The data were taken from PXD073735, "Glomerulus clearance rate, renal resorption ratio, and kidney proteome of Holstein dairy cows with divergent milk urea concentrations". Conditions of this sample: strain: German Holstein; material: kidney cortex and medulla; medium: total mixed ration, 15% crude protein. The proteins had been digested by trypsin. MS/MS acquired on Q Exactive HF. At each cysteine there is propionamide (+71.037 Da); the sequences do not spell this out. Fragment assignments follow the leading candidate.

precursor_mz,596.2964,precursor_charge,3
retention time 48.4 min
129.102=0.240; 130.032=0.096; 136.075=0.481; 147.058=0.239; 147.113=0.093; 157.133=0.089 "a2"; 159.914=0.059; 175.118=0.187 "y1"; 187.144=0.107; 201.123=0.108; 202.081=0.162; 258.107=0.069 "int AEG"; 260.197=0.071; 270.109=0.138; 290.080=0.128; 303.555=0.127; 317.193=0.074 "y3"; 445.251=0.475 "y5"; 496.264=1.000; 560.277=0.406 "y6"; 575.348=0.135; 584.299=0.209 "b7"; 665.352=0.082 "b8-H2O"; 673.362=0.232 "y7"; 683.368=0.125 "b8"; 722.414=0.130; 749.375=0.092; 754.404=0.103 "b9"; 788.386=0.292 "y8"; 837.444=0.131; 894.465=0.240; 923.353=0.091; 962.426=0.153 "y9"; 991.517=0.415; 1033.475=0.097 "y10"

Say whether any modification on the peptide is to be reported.
No.

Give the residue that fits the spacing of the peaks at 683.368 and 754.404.
Spacing 71.036 -> alanine (A), residue mass 71.037.

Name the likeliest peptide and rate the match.
LAAEGAAVAACDLDGAAAR
Estimated confidence: almost certain
Other contenders: none found
Probably mixed in: SNPGDFTLSVR/2 at m/z 596.80, with 202.081 -> b2, 575.348 -> y5, 722.414 -> y6, 837.444 -> y7, 894.465 -> y8, 991.517 -> y9